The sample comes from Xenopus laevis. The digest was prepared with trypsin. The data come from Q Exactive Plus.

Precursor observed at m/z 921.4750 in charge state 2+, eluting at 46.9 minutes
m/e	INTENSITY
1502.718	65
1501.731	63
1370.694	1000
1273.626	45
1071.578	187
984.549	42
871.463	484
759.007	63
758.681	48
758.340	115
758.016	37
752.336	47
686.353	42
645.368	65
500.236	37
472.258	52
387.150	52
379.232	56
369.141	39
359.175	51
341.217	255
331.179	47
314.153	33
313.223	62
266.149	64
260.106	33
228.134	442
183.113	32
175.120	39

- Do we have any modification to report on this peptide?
  Negative.

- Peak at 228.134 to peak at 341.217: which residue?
  The gap comes to 113.083. The residue that fits is leucine or isoleucine (L/I), residue mass 113.084.

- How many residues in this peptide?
  Its length is 18 residues.

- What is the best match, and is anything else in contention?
  GAVLMPSDSLPEGSVQVR (99%)

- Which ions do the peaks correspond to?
  m/z 175.12: y(1)
m/z 228.13: b(3)
m/z 313.22: a(4)
m/z 341.22: b(4)
m/z 387.15: internal PSDS
m/z 472.26: b(5)
m/z 500.24: internal PSDSL
m/z 645.37: y(6)
m/z 871.46: y(8)
m/z 984.55: y(9)
m/z 1071.58: y(10)
m/z 1273.63: y(12)
m/z 1370.69: y(13)
m/z 1501.73: y(14)